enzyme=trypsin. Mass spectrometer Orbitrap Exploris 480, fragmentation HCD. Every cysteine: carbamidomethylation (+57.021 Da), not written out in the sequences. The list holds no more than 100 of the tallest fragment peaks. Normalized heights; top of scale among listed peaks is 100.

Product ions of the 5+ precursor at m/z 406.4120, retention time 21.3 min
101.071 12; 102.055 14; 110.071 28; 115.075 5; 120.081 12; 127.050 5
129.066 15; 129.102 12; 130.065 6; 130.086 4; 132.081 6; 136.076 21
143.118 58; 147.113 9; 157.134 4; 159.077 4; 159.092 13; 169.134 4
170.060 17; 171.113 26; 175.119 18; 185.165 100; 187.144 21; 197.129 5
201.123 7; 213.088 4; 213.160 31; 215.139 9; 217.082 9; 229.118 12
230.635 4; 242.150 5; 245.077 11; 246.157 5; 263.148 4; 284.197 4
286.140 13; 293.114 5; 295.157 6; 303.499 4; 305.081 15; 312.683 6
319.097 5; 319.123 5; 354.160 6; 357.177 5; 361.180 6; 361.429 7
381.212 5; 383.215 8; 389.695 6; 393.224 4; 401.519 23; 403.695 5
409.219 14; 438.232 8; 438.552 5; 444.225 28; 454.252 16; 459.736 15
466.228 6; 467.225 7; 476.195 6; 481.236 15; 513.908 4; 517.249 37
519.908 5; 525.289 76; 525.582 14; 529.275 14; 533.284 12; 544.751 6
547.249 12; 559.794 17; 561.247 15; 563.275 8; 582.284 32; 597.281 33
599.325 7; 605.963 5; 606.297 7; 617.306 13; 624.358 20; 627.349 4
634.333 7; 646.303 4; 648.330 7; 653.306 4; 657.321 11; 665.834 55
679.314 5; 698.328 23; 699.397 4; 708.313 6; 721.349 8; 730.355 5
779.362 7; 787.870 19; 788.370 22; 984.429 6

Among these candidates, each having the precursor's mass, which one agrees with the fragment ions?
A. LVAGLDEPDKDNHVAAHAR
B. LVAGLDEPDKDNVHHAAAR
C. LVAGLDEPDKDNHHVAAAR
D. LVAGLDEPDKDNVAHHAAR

The answer is A, LVAGLDEPDKDNHVAAHAR. Match counts for b and y ions: 22 for A, 18 for B, 18 for C and 17 for D.

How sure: very high, 99%
Ion assignments: 175.119 is y1, 246.157 is y2, 383.215 is y3, 454.252 is y4, 525.289 is y5, 263.148 is y5²⁺, 624.358 is y6, 312.683 is y6²⁺, 381.212 is y7²⁺, 438.232 is y8²⁺, 559.794 is y10²⁺, 617.306 is y11²⁺, 665.834 is y12²⁺, 444.225 is y12³⁺, 730.355 is y13²⁺, 787.870 is y14²⁺, 525.582 is y14³⁺, 563.275 is y15³⁺, 582.284 is y16³⁺, 605.963 is y17³⁺, 213.160 is b2, 284.197 is b3, 657.321 is y12-NH3²⁺, 721.349 is y13-H2O²⁺, 779.362 is y14-NH3²⁺, 185.165 is a2, 101.071 is AG-CO internal, 129.066 is AG internal, 143.118 is VA-CO internal, 171.113 is VA internal, 201.123 is LD-CO internal, 213.088 is PD internal, 217.082 is DE-CO internal, 229.118 is LD internal, 242.150 is AGL internal, 245.077 is DE internal, 286.140 is GLD internal, 357.177 is AGLD internal, 102.055 is imm. E, 110.071 is imm. H, 606.297 is y17³⁺ iso1, 788.370 is y14²⁺ iso1